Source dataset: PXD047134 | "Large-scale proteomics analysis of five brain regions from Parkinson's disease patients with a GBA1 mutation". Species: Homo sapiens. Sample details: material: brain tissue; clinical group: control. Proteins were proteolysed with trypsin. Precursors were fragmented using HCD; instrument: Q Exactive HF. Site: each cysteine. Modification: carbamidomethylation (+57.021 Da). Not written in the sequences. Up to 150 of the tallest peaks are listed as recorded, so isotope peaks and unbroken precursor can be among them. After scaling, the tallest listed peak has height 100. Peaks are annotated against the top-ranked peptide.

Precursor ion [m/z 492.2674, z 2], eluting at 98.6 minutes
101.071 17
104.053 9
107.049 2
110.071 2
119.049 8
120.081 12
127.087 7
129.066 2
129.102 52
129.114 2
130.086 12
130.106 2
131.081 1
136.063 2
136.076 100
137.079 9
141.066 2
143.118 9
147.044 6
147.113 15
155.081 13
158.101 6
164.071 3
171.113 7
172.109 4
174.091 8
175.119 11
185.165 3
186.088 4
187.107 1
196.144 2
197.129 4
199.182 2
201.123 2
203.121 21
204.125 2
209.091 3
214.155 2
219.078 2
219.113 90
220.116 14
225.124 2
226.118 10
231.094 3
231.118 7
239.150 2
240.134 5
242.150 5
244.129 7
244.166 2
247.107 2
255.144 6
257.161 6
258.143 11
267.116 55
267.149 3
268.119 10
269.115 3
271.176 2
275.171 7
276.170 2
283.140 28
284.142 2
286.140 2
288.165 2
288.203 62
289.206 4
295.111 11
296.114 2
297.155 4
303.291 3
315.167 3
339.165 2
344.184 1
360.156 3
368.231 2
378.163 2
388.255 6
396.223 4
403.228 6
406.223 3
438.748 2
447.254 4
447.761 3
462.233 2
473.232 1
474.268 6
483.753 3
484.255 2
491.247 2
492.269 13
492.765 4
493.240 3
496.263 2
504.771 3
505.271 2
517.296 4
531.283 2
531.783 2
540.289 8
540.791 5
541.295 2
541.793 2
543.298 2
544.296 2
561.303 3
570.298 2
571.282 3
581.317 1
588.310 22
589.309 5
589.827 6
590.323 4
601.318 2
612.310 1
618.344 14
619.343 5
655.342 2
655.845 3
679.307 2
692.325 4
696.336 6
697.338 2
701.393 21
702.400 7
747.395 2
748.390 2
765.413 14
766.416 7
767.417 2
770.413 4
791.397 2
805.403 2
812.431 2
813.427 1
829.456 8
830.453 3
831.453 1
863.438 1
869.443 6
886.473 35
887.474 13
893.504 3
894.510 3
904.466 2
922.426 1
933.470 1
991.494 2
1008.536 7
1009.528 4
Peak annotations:
y1	175.119
y2	288.203
y3	403.228
y4	474.268
y5	588.310
y6	701.393
y7	829.456
y8	886.473
b2	155.081
b3	283.140
b4	396.223
b7	696.336
y2-NH3	271.176
y5-H2O	570.298
y5-NH3	571.282
y7-NH3	812.431
y7-H2O^2	406.223
y8-NH3	869.443
b7-NH3	679.307
b8-H2O	791.397
a2	127.087
a3	255.144
a4	368.231
precursor-NH3^2	483.753
precursor^2	492.269
imm Q	101.071
imm R	129.114
b3 M+1	284.142
y2 M+1	289.206
precursor-NH3^2 M+1	484.255
y5 M+1	589.309
b7 M+1	697.338
y6 M+1	702.400
y7 M+1	830.453
y7 M+2	831.453
y8 M+1	887.474
What it could be:
- PGQLNADLR (confidence 0.99)
Modifications: none | Calculated mass: 982.5196 Da | Precursor mass error: +0.7 ppm | Precursor neutral mass: 982.520 Da | Specificity: one end was not made by the enzyme